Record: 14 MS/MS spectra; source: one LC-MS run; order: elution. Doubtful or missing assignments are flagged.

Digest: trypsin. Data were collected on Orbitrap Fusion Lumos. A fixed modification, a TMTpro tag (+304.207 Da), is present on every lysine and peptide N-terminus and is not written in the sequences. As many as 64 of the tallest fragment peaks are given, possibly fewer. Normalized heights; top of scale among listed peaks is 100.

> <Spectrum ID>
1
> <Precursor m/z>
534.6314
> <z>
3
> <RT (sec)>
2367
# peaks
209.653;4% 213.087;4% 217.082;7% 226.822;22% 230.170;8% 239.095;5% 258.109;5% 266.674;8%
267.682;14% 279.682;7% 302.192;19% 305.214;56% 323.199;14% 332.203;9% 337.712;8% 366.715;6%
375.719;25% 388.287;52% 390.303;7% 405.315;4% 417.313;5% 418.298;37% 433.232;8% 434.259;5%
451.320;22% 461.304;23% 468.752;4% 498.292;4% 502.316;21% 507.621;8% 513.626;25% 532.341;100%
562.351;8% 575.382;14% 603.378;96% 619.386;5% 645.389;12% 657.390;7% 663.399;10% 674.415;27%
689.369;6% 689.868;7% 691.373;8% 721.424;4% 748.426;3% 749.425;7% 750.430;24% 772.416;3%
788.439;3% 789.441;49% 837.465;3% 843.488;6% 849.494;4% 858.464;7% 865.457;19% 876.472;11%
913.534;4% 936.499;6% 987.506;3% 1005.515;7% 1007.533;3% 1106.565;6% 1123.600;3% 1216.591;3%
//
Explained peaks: 451.320 -> y1 | 418.298 -> b1 | 532.341 -> b2 | 603.378 -> b3 | 674.415 -> b4 | 657.390 -> b4-17 | 390.303 -> a1 | 575.382 -> a3 | 305.214 -> intact tag
Suggested sequence: LNAAESEMK at M+1 (very likely, 90%)
Observed mass: 1600.872 Da (M+1 peak)

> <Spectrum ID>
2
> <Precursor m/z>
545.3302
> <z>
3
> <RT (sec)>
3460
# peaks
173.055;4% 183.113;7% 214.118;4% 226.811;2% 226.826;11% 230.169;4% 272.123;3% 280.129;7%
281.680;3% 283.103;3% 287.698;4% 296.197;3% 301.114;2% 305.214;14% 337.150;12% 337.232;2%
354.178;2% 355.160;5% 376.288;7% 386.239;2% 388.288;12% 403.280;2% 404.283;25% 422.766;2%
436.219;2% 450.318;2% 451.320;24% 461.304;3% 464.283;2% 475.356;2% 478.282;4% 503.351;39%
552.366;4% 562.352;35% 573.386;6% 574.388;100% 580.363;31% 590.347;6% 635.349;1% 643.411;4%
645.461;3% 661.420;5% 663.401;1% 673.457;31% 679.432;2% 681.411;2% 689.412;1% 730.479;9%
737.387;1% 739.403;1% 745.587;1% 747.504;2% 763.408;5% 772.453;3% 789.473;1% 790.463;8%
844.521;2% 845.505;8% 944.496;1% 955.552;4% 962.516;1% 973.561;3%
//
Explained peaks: 451.320 -> y1 | 562.352 -> y2 | 281.680 -> y2^2 | 661.420 -> y3 | 789.473 -> y4 | 404.283 -> b1 | 503.351 -> b2 | 574.388 -> b3 | 673.457 -> b4 | 730.479 -> b5 | 845.505 -> b6 | 973.561 -> b7 | 643.411 -> y3-18 | 772.453 -> y4-17 | 386.239 -> y4-18^2 | 944.496 -> y6-17 | 955.552 -> b7-18 | 376.288 -> a1 | 475.356 -> a2 | 645.461 -> a4 | 173.055 -> GD internal | 272.123 -> VGD internal | 301.114 -> GDQ internal | 305.214 -> intact tag
Suggested sequence: VVAVGDQVE(-18.01)K (toss-up, 50%) / VVAVGD(-18.01)QVEK (long shot, 20%)
The fragments leave the site open.
Observed mass: 1632.969 Da

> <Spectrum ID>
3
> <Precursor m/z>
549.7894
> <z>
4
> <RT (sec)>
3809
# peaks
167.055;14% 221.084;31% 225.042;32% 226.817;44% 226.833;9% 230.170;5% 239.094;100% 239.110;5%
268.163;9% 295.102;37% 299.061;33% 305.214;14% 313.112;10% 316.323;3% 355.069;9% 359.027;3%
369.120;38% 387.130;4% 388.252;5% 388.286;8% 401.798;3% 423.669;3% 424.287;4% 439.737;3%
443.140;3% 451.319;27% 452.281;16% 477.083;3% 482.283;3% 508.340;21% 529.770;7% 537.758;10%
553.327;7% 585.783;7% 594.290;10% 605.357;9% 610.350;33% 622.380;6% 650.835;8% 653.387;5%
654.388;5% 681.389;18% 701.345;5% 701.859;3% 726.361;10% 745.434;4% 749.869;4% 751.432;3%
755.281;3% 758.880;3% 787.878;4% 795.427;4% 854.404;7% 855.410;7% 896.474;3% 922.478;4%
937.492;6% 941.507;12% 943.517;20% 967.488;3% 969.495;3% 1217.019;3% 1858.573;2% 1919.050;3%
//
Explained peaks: 451.319 -> y1 | 508.340 -> y2 | 622.380 -> y3 | 751.432 -> y4 | 529.770 -> y7^2 | 594.290 -> y8^2 | 650.835 -> y9^2 | 452.281 -> b1 | 553.327 -> b2 | 610.350 -> b3 | 681.389 -> b4 | 795.427 -> b5 | 896.474 -> b6 | 605.357 -> y3-17 | 585.783 -> y8-17^2 | 749.869 -> y11-17^2 | 424.287 -> a1 | 653.387 -> a4 | 305.214 -> intact tag
Suggested sequence: FTGANTLEVEGENGK with a sodium ion in place of a proton (+21.982 Da) (unlocalised) (very likely, 90%)
Observed mass: 2195.128 Da

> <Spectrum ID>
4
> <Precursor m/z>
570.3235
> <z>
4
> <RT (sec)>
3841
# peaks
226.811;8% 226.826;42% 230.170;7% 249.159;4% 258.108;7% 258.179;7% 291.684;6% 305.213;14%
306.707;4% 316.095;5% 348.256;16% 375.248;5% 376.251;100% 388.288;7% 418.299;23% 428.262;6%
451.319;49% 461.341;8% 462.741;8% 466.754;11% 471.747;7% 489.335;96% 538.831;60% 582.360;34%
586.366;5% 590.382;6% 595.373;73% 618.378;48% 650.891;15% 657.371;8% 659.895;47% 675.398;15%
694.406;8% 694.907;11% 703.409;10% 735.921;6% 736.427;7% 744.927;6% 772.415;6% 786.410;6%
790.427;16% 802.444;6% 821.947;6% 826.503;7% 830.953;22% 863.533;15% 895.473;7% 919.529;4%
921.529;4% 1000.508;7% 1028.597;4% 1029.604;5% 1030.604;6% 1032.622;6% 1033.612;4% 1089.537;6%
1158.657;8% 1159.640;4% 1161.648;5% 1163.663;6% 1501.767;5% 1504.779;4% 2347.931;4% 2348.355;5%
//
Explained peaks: 451.319 -> y1 | 582.360 -> y2 | 291.684 -> y2^2 | 863.533 -> y5 | 538.831 -> y7^2 | 595.373 -> y8^2 | 650.891 -> y9^2 | 694.406 -> y10^2 | 744.927 -> y11^2 | 802.444 -> y12^2 | 830.953 -> y13^2 | 895.473 -> y14^2 | 376.251 -> b1 | 489.335 -> b2 | 618.378 -> b3 | 675.398 -> b4 | 790.427 -> b5 | 1089.537 -> b8 | 735.921 -> y11-18^2 | 821.947 -> y13-18^2 | 772.415 -> b5-18 | 348.256 -> a1 | 461.341 -> a2 | 590.382 -> a3 | 305.213 -> intact tag | 694.907 -> y10^2 iso1 | 736.427 -> y11-18^2 iso1
Suggested sequence: ALEGDTSE(-18.01)IGRPAIMK (long shot, 35%) / ALEGDT(-18.01)SEIGRPAIMK (long shot, 30%) / ALEGDTS(-18.01)EIGRPAIMK (long shot, 25%)
The fragments leave the site open.
Observed mass: 2277.265 Da

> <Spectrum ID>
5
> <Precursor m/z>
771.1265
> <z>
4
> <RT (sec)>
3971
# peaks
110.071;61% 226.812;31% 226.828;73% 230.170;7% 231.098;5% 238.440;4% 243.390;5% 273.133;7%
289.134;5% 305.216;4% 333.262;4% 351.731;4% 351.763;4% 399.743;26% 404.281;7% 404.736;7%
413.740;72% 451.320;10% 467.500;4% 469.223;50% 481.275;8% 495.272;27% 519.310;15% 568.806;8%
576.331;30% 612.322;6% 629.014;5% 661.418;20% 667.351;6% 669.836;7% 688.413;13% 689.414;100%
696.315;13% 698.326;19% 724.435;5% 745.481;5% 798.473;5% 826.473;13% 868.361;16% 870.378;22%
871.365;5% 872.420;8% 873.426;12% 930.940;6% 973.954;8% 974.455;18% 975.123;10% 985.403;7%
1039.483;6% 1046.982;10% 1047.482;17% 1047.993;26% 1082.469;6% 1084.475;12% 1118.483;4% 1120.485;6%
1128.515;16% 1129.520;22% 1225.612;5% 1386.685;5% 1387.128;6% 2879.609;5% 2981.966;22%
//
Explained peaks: 696.315 -> y5 | 868.361 -> y7 | 872.420 -> y12^2 | 1046.982 -> y15^2 | 698.326 -> y15^3 | 1128.515 -> y16^2 | 404.281 -> b1 | 519.310 -> b2 | 576.331 -> b3 | 689.414 -> b4 | 826.473 -> b5 | 413.740 -> b5^2 | 495.272 -> b6^2 | 568.806 -> b7^2 | 612.322 -> b8^2 | 669.836 -> b9^2 | 629.014 -> b11^3 | 667.351 -> b12^3 | 404.736 -> b5-18^2 | 661.418 -> a4 | 110.071 -> immonium H | 305.216 -> intact tag | 1047.482 -> y15^2 iso1 | 1047.993 -> y15^2 iso2
Suggested sequence: VDGLHYFSDNKDVDGDQT(-18.01)YM(+15.99)R (likely, 75%) / VDGLHYFSDNKDVDGD(-18.01)QTYM(+15.99)R (long shot, 10%)
The fragments leave the site open.
Observed mass: 3080.477 Da

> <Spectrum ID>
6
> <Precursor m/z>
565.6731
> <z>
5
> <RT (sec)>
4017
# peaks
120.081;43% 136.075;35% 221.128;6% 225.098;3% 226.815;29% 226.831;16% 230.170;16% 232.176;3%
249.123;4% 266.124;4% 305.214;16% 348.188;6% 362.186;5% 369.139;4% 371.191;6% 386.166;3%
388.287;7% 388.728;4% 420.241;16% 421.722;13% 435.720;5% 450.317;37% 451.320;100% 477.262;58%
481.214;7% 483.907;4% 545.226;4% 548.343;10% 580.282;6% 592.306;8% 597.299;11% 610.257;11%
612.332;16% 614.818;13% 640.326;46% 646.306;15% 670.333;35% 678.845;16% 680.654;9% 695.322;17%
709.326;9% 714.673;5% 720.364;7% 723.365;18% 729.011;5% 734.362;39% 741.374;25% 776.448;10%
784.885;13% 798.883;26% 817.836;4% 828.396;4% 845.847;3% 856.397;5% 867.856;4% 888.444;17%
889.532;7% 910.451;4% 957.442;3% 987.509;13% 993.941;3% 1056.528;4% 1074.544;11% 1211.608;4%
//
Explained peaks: 451.320 -> y1 | 646.306 -> y14^3 | 729.011 -> y16^3 | 420.241 -> b1 | 477.262 -> b2 | 640.326 -> b3 | 741.374 -> b4 | 888.444 -> b5 | 987.509 -> b6 | 1074.544 -> b7 | 1211.608 -> b8 | 670.333 -> b9^2 | 734.362 -> b10^2 | 798.883 -> b11^2 | 723.365 -> b4-18 | 1056.528 -> b7-18 | 597.299 -> b8-18^2 | 612.332 -> a3 | 221.128 -> TF-28 internal | 225.098 -> SH internal | 249.123 -> TF internal | 266.124 -> HQ internal | 386.166 -> QQE internal | 481.214 -> SHQQ internal | 120.081 -> immonium F | 136.075 -> immonium Y | 305.214 -> intact tag
Suggested sequence: DGYTFVSHQQEVGTGYFDK with a calcium ion in place of two protons (+37.947 Da); the site is not settled (very likely, 90%)
Observed mass: 2823.329 Da

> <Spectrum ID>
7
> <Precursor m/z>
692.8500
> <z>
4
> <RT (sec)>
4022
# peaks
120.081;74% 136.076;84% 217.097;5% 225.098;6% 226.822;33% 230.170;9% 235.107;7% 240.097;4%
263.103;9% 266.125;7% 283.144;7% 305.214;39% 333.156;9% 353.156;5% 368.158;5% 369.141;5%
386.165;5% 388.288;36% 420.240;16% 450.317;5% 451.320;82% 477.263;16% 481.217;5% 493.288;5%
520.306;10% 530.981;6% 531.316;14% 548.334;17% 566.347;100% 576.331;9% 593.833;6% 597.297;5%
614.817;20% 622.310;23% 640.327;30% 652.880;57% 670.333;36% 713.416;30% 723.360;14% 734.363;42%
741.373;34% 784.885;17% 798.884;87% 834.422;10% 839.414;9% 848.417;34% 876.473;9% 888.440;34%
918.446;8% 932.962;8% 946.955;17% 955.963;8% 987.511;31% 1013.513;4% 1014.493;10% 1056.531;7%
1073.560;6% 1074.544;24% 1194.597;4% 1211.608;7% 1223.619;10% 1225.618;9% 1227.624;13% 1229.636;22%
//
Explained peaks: 451.320 -> y1 | 566.347 -> y2 | 713.416 -> y3 | 876.473 -> y4 | 1073.560 -> y7 | 420.240 -> b1 | 477.263 -> b2 | 640.327 -> b3 | 741.373 -> b4 | 888.440 -> b5 | 987.511 -> b6 | 1074.544 -> b7 | 1211.608 -> b8 | 670.333 -> b9^2 | 734.363 -> b10^2 | 798.884 -> b11^2 | 848.417 -> b12^2 | 918.446 -> b14^2 | 946.955 -> b15^2 | 548.334 -> y2-18 | 622.310 -> b3-18 | 723.360 -> b4-18 | 1056.531 -> b7-18 | 597.297 -> b8-18^2 | 839.414 -> b12-18^2 | 225.098 -> SH internal | 235.107 -> FD-28 internal | 263.103 -> FD internal | 266.125 -> HQ internal | 353.156 -> SHQ internal | 368.158 -> GYF internal | 386.165 -> QQE internal | 481.217 -> SHQQ internal | 120.081 -> immonium F | 136.076 -> immonium Y | 305.214 -> intact tag
Suggested sequence: DGYTFVSHQQEVGT(-18.01)GYFDK (very likely, 85%)
Observed mass: 2767.371 Da

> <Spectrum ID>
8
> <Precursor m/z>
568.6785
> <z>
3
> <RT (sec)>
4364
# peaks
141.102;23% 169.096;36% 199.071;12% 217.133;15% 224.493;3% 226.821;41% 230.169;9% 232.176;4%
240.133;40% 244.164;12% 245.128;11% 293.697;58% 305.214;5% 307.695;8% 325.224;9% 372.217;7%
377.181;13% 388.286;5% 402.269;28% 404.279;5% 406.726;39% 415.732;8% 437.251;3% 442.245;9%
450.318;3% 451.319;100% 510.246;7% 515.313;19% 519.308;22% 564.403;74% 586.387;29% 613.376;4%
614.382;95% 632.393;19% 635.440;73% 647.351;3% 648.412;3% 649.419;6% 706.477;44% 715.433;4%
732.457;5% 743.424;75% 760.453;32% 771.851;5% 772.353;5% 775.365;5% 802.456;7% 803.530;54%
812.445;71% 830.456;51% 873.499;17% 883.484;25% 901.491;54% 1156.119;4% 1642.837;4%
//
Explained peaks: 451.319 -> y1 | 564.403 -> y2 | 635.440 -> y3 | 706.477 -> y4 | 803.530 -> y5 | 402.269 -> y5^2 | 515.313 -> b2 | 614.382 -> b3 | 743.424 -> b4 | 830.456 -> b5 | 901.491 -> b6 | 812.445 -> b5-18 | 883.484 -> b6-18 | 586.387 -> a3 | 715.433 -> a4 | 802.456 -> a5 | 873.499 -> a6 | 141.102 -> AP-28 internal | 169.096 -> AP internal | 240.133 -> APA internal | 305.214 -> intact tag
Suggested sequence: D(-18.01)LVESAPAALK (very likely, 90%)
Observed mass: 1703.014 Da

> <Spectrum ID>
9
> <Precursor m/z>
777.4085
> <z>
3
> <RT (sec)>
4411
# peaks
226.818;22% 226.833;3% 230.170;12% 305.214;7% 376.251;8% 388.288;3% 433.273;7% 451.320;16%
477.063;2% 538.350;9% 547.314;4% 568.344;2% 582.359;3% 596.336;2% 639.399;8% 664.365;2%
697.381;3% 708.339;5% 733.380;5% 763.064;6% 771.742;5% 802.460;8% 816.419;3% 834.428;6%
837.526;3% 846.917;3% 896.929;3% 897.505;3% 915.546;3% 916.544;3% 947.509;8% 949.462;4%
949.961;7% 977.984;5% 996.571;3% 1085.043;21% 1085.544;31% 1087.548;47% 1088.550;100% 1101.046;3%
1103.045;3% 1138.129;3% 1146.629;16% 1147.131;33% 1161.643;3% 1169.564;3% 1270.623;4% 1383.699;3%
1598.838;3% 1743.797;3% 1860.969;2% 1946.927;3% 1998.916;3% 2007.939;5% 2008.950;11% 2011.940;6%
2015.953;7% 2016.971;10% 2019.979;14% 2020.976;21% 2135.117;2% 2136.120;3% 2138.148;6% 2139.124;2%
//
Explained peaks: 451.320 -> y1 | 538.350 -> y2 | 639.399 -> y3 | 802.460 -> y4 | 915.546 -> y5 | 1169.564 -> y7 | 1270.623 -> y8 | 1383.699 -> y9 | 977.984 -> y15^2 | 376.251 -> b1 | 433.273 -> b2 | 547.314 -> b3 | 733.380 -> b5 | 834.428 -> b6 | 947.509 -> b7 | 1161.643 -> b9 | 816.419 -> b6-18 | 771.742 -> parent-17^3 | 305.214 -> intact tag | 916.544 -> y5 iso1
Suggested sequence: AGNGETILTSELYTSK with a potassium ion in place of a proton (+37.956 Da) (unlocalised) (very likely, 90%)
Observed mass: 2329.204 Da

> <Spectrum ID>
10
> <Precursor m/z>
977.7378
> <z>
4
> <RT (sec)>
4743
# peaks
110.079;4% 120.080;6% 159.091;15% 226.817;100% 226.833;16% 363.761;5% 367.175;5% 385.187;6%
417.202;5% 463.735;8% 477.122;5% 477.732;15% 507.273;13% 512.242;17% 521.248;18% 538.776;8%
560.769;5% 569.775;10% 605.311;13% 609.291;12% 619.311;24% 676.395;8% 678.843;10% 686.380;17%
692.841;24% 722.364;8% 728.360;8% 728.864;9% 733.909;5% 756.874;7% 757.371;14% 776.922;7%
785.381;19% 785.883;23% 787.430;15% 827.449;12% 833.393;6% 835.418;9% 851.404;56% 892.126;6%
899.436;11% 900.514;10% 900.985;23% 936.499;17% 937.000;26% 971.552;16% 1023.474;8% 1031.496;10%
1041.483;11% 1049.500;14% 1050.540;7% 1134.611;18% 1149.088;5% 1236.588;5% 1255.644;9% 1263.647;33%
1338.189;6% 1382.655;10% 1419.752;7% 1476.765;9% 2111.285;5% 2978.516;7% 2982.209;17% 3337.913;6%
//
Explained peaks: 776.922 -> y11^2 | 827.449 -> y12^2 | 900.985 -> y13^2 | 936.499 -> y14^2 | 1263.647 -> y20^2 | 507.273 -> b2 | 722.364 -> b4 | 851.404 -> b5 | 1049.500 -> b7 | 1382.655 -> b9 | 1149.088 -> y18-17^2 | 833.393 -> b5-18 | 1031.496 -> b7-18 | 367.175 -> PTW-18 internal | 385.187 -> PTW internal | 120.080 -> immonium F | 159.091 -> immonium W | 937.000 -> y14^2 iso1
Suggested sequence: SN(+0.98)NTEPTWFPDSQNLAFTSDQAGRPQVYK (very likely, 85%)
Observed mass: 3906.922 Da

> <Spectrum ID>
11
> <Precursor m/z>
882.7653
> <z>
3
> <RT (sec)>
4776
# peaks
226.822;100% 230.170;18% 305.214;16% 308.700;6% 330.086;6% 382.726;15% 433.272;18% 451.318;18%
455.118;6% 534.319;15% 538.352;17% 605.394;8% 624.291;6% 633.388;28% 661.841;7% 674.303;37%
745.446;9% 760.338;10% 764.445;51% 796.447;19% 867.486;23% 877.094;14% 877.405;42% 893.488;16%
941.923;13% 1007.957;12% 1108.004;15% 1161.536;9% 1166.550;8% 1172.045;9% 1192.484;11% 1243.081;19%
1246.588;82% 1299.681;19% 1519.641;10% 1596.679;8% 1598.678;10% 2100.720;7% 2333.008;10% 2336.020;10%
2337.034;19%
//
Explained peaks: 451.318 -> y1 | 538.352 -> y2 | 764.445 -> y4 | 382.726 -> y4^2 | 893.488 -> y5 | 1161.536 -> y7 | 674.303 -> y9^2 | 1519.641 -> y11 | 433.272 -> b1 | 534.319 -> b2 | 633.388 -> b3 | 796.447 -> b4 | 867.486 -> b5 | 1299.681 -> b9 | 605.394 -> a3 | 877.094 -> parent-17^3 | 455.118 -> GEMD(+21.98) internal | 305.214 -> intact tag
Suggested sequence: QTVYAFLGDGEMDEPESK plus a sodium ion in place of a proton (+21.982 Da), site not determined (very likely, 90%)
Observed mass: 2645.274 Da

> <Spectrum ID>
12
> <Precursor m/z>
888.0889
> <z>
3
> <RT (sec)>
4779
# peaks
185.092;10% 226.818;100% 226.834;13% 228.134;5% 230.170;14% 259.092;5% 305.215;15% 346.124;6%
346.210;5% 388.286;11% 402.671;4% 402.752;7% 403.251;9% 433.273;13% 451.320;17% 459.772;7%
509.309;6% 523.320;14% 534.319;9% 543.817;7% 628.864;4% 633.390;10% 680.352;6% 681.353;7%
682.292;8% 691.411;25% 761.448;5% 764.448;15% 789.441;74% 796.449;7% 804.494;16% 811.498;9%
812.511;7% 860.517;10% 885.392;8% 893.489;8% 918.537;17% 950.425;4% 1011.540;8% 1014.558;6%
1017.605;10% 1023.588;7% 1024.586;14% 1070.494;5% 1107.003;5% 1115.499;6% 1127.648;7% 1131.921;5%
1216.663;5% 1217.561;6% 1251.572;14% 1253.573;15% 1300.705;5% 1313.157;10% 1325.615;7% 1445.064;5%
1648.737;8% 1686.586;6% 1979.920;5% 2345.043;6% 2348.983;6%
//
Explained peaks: 451.320 -> y1 | 764.448 -> y4 | 893.489 -> y5 | 682.292 -> y9^2 | 1115.499 -> y17^2 | 433.273 -> b1 | 534.319 -> b2 | 633.390 -> b3 | 796.449 -> b4 | 1014.558 -> b6 | 1127.648 -> b7 | 305.215 -> intact tag
Suggested sequence: QTVYAFLGDGEMDEPESK with a potassium ion in place of a proton (+37.956 Da) (unlocalised) (very likely, 90%)
Observed mass: 2661.245 Da

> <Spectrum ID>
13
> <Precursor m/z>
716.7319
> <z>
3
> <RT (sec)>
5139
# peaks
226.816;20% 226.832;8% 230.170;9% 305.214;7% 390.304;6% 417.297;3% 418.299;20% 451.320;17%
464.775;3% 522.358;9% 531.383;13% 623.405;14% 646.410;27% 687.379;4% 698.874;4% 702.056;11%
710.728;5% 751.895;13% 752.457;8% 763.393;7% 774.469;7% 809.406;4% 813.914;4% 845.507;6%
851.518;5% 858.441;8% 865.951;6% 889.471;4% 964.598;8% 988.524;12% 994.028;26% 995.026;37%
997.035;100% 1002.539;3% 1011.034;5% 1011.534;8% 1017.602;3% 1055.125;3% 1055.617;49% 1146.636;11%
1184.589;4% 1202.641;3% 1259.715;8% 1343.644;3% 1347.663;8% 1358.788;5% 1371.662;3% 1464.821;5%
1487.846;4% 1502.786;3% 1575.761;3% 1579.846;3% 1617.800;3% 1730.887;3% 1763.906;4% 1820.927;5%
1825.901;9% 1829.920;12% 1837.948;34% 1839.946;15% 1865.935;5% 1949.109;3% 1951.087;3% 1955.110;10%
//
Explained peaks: -
Suggested sequence: unidentified
Observed mass: 2147.174 Da

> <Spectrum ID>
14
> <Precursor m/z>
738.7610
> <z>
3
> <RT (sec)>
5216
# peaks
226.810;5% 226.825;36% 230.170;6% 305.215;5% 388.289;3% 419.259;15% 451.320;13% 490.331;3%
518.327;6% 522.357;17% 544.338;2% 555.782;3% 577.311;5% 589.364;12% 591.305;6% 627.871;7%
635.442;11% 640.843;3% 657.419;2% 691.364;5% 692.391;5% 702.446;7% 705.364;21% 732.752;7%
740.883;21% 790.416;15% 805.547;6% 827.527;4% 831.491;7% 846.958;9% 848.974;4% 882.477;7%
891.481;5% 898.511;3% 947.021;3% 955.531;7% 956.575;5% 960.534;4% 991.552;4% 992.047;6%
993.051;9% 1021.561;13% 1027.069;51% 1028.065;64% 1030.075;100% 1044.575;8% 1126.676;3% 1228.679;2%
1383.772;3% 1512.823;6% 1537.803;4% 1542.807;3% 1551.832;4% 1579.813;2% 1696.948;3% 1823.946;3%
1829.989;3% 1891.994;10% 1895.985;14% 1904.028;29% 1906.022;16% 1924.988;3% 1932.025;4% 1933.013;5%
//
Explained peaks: 451.320 -> y1 | 522.357 -> y2 | 635.442 -> y3 | 805.547 -> y5 | 956.575 -> y6 | 1126.676 -> y8 | 627.871 -> y9^2 | 1383.772 -> y10 | 692.391 -> y10^2 | 1512.823 -> y11 | 1696.948 -> y13 | 848.974 -> y13^2 | 898.511 -> y14^2 | 419.259 -> b1 | 518.327 -> b2 | 589.364 -> b3 | 702.446 -> b4 | 831.491 -> b5 | 960.534 -> b6 | 1579.813 -> b12 | 490.331 -> a2 | 1551.832 -> a12 | 732.752 -> parent-18^3 | 305.215 -> intact tag
Suggested sequence: NVALEEQAVEAVLAK with a sodium ion in place of a proton (+21.982 Da); the site is not settled (very likely, 90%)
Observed mass: 2213.261 Da